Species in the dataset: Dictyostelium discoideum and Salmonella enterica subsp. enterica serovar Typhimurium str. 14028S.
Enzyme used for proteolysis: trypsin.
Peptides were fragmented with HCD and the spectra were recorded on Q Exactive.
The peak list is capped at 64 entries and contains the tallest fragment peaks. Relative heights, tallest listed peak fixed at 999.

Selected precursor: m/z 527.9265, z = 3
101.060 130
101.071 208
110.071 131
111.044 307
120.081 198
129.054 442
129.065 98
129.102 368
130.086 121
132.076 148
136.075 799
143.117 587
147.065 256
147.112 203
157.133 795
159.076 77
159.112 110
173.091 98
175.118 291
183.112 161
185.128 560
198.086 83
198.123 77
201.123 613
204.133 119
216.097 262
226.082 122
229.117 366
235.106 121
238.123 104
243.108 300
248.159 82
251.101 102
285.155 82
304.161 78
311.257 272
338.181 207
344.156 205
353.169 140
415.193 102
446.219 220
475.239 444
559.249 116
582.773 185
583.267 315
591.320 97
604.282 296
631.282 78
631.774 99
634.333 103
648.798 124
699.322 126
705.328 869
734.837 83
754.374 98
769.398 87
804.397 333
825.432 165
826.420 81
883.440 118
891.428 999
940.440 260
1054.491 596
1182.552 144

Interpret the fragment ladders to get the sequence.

Neutral mass 1580.758 Da (precursor m/z 527.9265, 3+).

y series read C-terminus first; origin at water plus a proton (19.018):
y1 175.118: +156.100 = R
y2 338.181: +163.063 = Y
y3 475.239: +137.058 = H
y4 604.282: +129.043 = E
y5 705.328: +101.046 = T
y6 804.397: +99.069 = V
y7 891.428: +87.031 = S
y8 1054.491: +163.063 = Y
y9 1182.552: +128.061 = Q
The gap from the last y ion to the whole peptide (MH+) is 399.21, which corresponds to a gap (residues unknown)

What the steps support is (399.21 Da)QYSVTEHYR; they leave the rest open.

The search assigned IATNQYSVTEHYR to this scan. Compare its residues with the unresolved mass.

IATN weighs 399.212, for the gap of 399.21.
Calculated mass 1580.758 Da; observed 1580.758 Da.

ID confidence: secure
Assignments:
y(7): 891.428
y(5): 705.328
Imm-Y: 136.075
a(2): 157.133
internal-VT: 201.123
y(8): 1054.491
b(2): 185.128
y(3): 475.239
y(6): 804.397
y(9)-NH3^2: 583.267
internal-NQ: 243.108
y(4): 604.282
y(1): 175.118
internal-TN: 216.097
y(7)^2: 446.219
Imm-Q: 101.071
y(2): 338.181
internal-TNQ: 344.156
y(9)-H2O^2: 582.773
internal-VT-H2O: 183.112
y(9): 1182.552
y(5)^2: 353.169
Imm-H: 110.071
y(11)^2: 699.322
y(10)^2: 648.798
y(3)^2: 238.123
internal-ATNQ: 415.193
internal-YS: 251.101
internal-AT: 173.091
y(12)^2: 734.837
internal-TN-H2O: 198.086